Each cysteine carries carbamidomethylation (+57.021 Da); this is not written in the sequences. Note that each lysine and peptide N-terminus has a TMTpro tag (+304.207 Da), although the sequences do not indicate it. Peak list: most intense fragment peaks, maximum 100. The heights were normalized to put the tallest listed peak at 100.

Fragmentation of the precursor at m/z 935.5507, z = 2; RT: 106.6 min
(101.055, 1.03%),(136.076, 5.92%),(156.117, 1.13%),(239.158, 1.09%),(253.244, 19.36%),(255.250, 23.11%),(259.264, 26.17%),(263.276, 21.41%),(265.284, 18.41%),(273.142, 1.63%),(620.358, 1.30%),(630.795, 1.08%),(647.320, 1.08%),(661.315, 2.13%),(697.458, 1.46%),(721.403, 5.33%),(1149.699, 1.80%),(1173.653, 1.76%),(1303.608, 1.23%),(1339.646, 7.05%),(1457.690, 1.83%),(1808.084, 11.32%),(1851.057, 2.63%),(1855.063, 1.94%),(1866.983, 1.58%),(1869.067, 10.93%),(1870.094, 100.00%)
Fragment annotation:
b3: 620.358
y3: 697.458
b4: 721.403
y7: 1149.699
b8: 1173.653
p: 1870.094
Plausible peptides:
* DTVTPQQVFVK: probable, 90%
Cleavages seen: 3 of 10 | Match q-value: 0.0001 | Residues the ladder does not order: D1-V3, P5-V8, F9-K11

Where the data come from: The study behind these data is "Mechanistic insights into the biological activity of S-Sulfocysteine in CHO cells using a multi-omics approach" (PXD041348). Organism of origin: Cricetulus griseus. Sample conditions: run type: fraction series; strain: CHO-K1 GS; material: cells; extract: tryptic peptides, high pH reversed-phase fraction; fraction: fraction 3. For digestion, trypsin was used. Spectra from timsTOF Pro.